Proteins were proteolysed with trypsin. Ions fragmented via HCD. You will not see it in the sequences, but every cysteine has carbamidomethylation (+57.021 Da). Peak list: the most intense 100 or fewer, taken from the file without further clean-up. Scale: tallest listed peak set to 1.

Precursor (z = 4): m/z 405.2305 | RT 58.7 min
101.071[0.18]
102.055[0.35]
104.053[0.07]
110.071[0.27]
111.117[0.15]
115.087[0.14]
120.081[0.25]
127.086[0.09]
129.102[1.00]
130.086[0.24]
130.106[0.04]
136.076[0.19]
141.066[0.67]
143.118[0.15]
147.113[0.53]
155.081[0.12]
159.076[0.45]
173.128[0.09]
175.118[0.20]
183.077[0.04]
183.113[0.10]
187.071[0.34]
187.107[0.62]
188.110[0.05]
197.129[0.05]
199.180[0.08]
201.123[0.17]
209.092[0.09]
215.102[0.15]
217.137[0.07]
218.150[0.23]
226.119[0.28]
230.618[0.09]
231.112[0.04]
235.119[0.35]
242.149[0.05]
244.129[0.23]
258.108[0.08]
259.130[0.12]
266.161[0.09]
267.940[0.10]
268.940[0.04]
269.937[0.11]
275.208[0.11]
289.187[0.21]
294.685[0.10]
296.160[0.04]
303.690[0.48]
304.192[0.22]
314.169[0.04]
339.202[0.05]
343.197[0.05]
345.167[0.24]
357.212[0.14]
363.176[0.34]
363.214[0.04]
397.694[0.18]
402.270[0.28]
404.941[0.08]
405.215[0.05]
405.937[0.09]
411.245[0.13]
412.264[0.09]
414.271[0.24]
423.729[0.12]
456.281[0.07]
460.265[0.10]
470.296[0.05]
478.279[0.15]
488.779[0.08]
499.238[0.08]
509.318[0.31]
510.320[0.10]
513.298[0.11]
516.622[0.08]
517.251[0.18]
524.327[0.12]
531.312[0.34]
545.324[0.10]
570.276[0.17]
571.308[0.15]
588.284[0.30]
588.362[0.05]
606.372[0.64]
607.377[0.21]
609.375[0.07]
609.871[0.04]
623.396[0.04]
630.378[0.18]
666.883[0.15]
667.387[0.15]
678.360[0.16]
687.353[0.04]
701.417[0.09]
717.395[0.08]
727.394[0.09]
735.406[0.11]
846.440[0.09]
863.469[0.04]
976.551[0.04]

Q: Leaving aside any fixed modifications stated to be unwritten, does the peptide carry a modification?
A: Negative.

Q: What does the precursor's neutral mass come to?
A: M = (m/z − 1.00728) × 4 = 1616.893 Da.

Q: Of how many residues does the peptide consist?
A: 14 residues in total.

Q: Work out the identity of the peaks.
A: 147.113 (y1), 275.208 (y2), 412.264 (y3), 509.318 (y4), 606.372 (y5), 303.690 (y5++), 735.406 (y6), 863.469 (y7), 976.551 (y8), 488.779 (y8++), 545.324 (y9++), 609.375 (y10++), 666.883 (y11++), 187.071 (b2), 129.102 (y1-H2O), 130.086 (y1-NH3), 717.395 (y6-H2O), 846.440 (y7-NH3), 423.729 (y7-NH3++), 727.394 (b13-H2O++), 159.076 (a2), 343.197 (int VDK), 357.212 (int DKI), 363.214 (int PHK), 456.281 (int VDKI), 460.265 (int PPHK), 470.296 (int DKII), 101.071 (imm Q), 102.055 (imm E), 110.071 (imm H), 130.106 (y1-H2O 13C), 304.192 (y5++ 13C), 510.320 (y4 13C), 607.377 (y5 13C), 609.871 (y10++ 13C), 667.387 (y11++ 13C)

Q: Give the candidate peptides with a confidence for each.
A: ADVDKIIQEPPHKK
Confidence: 99%

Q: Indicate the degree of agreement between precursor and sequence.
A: Theory gives m/z 405.2294; the error is then +2.6 ppm.

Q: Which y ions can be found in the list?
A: y1, y2, y3, y4, y5, y6, y7, y8, y9, y10 and y11.

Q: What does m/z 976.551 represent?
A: You are looking at y8 at m/z 976.551, which corresponds to the last 8 residues (IQEPPHKK), charge 1+.